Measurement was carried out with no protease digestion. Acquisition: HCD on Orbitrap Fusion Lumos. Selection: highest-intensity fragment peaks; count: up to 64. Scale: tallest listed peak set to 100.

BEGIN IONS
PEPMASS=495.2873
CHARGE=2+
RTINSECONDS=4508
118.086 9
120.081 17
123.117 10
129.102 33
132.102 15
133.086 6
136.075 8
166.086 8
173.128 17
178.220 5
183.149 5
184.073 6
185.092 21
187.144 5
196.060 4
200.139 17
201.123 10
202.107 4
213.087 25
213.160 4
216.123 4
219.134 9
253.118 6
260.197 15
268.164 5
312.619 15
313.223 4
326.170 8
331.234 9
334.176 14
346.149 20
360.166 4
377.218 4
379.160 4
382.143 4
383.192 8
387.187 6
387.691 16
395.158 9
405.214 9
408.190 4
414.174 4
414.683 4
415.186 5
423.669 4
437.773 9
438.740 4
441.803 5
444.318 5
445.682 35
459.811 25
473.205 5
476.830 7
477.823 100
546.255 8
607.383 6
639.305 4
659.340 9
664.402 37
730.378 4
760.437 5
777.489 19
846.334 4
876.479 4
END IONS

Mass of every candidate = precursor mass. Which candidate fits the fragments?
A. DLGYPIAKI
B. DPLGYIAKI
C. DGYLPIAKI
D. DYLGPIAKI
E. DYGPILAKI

DPLGYIAKI, option B. Matches among the b and y ions: 8 for A, 14 for B, 8 for C, 8 for D and 8 for E.

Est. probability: 0.99
Peak labels: y1 132.102; Imm-Y 136.075; a2 185.092; b2 213.087; y2 260.197; internal PLG 268.164; y3-H2O 313.223; b3 326.170; y3 331.234; internal LGY 334.176; b4 383.192; internal GYIA 405.214; y8(2+) 437.773; y4 444.318; b5 546.255; y5 607.383; b6 659.340; y6 664.402; b7 730.378; y7 777.489